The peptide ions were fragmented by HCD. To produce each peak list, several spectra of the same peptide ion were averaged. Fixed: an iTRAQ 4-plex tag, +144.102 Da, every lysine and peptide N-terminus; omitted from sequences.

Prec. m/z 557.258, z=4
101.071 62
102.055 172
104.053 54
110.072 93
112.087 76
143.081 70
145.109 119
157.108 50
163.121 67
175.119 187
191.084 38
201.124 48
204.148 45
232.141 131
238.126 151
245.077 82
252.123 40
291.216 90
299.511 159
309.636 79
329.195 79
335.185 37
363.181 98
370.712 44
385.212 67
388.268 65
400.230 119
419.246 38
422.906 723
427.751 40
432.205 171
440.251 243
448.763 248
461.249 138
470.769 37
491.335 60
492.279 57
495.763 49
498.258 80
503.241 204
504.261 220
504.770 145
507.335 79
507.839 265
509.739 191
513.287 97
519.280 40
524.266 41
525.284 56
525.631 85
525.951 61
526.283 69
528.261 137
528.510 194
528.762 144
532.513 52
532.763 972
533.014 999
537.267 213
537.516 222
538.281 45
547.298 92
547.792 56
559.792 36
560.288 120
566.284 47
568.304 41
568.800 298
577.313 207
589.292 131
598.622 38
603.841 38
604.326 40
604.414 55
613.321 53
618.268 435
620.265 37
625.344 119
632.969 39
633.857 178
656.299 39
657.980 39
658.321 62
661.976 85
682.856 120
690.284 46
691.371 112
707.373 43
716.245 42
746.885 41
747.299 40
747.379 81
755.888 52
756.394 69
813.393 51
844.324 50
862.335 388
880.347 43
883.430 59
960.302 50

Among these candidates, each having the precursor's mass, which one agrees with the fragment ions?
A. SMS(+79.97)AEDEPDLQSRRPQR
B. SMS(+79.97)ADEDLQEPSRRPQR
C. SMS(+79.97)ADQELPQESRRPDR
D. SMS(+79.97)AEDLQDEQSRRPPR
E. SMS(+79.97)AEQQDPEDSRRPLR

Selected: B, SMS(+79.97)ADEDLQEPSRRPQR.

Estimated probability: 0.98
Annotation: {"precursor-H3PO4⁴⁺+i": 533.014, "precursor-H3PO4⁴⁺": 532.763, "y10³⁺": 422.906, "b5-H3PO4": 618.268, "b7-H3PO4": 862.335, "y9-NH3²⁺": 568.800, "y7²⁺": 448.763, "y7-NH3²⁺": 440.251, "y12³⁺": 504.261, "y9²⁺": 577.313, "b4-H3PO4": 503.241, "y1": 175.119, "y10²⁺": 633.857, "imm. E": 102.055, "b3-H3PO4": 432.205, "y7³⁺": 299.511, "y8-NH3²⁺": 504.770, "y11³⁺": 461.249, "b1": 232.141, "y11-NH3²⁺": 682.856, "y3": 400.230, "intact tag": 145.109, "y10-NH3²⁺": 625.344, "y11²⁺": 691.371, "b2": 363.181, "y8²⁺": 513.287, "internal DE": 245.077, "y12-NH3²⁺": 747.379, "imm. R-NH3": 112.087, "y12²⁺+i": 756.394, "y9³⁺": 385.212, "imm. Q": 101.071, "y15-H3PO4²⁺": 883.430, "imm. M": 104.053, "y12²⁺": 755.888, "y1-H2O": 157.108, "y14³⁺": 566.284, "a1": 204.148, "b5": 716.245, "y9-H2O²⁺": 568.304, "y12-H2O²⁺": 746.885, "a2": 335.185}